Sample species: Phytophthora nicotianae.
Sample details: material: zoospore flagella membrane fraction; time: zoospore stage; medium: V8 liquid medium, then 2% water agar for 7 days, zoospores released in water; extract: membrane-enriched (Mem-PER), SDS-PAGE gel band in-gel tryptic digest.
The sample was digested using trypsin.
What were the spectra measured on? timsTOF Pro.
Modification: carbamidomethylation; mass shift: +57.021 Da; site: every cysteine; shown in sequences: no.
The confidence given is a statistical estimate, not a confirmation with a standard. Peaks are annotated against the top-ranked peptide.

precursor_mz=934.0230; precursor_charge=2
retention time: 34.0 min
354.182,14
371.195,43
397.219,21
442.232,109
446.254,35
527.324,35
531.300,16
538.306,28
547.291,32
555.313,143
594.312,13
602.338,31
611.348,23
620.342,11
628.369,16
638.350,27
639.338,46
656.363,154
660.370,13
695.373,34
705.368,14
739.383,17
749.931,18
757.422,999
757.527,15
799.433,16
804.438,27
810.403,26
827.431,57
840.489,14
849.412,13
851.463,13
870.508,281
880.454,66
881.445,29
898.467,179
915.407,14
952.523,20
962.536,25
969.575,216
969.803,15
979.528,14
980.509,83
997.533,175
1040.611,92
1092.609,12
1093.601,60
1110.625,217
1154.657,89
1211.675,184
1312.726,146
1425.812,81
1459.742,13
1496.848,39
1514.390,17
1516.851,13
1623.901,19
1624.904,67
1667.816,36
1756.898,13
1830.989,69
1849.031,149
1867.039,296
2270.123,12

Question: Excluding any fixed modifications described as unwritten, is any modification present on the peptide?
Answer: No, there is none to report.

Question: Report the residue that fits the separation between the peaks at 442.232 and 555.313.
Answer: A residue mass of 113.084, that of leucine or isoleucine (L/I), matches the observed gap of 113.081.

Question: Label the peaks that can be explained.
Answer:
* 547.291 = y5
* 660.370 = y6 +L
* 757.422 = y7 +P
* 870.508 = y8 +I
* 969.575 = y9 +V
* 1040.611 = y10 +A
* 1154.657 = y11 +N
* 1211.675 = y12 +G
* 1312.726 = y13 +T
* 1425.812 = y14 +L
* 1496.848 = y15 +A
* 1624.904 = y16 +Q
* 371.195 = b3 +EIQ
* 442.232 = b4 +A
* 555.313 = b5 +L
* 656.363 = b6 +T
* 827.431 = b8 +GN
* 898.467 = b9 +A
* 997.533 = b10 +V
* 1110.625 = b11 +I
* 804.438 = y16-NH3 2+
* 638.350 = b6-H2O
* 639.338 = b6-NH3
* 695.373 = b7-H2O
* 810.403 = b8-NH3
* 880.454 = b9-H2O
* 881.445 = b9-NH3
* 979.528 = b10-H2O
* 980.509 = b10-NH3
* 1092.609 = b11-H2O
* 1093.601 = b11-NH3
* 527.324 = a5
* 628.369 = a6
* 799.433 = a8
* 1867.039 = precursor

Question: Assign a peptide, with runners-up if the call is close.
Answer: EIQALTGNAVIPLTGDVR
Estimated confidence: 0.99
Alternatives: -

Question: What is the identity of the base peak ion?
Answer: At m/z 757.422: y7, corresponding to the last 7 residues (PLTGDVR), charge 1+.

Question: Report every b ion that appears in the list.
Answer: b3, b4, b5, b6, b8, b9, b10 and b11.